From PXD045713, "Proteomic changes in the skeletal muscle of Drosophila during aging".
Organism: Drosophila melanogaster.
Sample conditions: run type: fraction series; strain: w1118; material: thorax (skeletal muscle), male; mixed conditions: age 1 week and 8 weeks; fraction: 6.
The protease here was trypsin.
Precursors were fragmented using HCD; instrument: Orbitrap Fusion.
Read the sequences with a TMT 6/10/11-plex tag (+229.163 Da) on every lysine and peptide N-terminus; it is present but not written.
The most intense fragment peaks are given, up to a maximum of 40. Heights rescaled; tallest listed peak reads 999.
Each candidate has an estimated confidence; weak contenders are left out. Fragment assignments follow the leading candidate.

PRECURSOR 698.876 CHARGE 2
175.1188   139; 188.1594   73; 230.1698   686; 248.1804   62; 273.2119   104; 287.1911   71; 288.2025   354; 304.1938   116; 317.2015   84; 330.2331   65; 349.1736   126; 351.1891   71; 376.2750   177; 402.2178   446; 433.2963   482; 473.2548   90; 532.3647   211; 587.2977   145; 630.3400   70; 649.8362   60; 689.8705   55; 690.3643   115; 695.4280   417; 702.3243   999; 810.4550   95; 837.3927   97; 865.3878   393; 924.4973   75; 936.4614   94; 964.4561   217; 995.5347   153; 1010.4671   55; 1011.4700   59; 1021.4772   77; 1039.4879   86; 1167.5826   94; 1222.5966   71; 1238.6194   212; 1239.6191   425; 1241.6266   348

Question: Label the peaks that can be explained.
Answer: y1 +K 376.2750; y2 +G 433.2963; y3 +V 532.3647; y4 +Y 695.4280; y5 +D 810.4550; y6 +N 924.4973; y7 +A 995.5347; b1 +G 287.1911; b2 +D 402.2178; b3 +A 473.2548; b4 +N 587.2977; b5 +D 702.3243; b6 +Y 865.3878; b7 +V 964.4561; b8 +G 1021.4772; a6 837.3927; a7 936.4614; parent-H2O 2+ 689.8705; parent-NH3 2+ 690.3643; cleaved tag 230.1698

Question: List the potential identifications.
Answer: GDANDYVGK
Estimated confidence: almost certain, 99%

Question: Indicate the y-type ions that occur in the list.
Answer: y1, y2, y3, y4, y5, y6 and y7.

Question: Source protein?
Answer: Glutamate synthase [NADH] (Glts, M9NFH8), residues 1396 to 1404; number of other genes with the same peptide: 1.

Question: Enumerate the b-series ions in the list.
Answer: b1, b2, b3, b4, b5, b6, b7 and b8.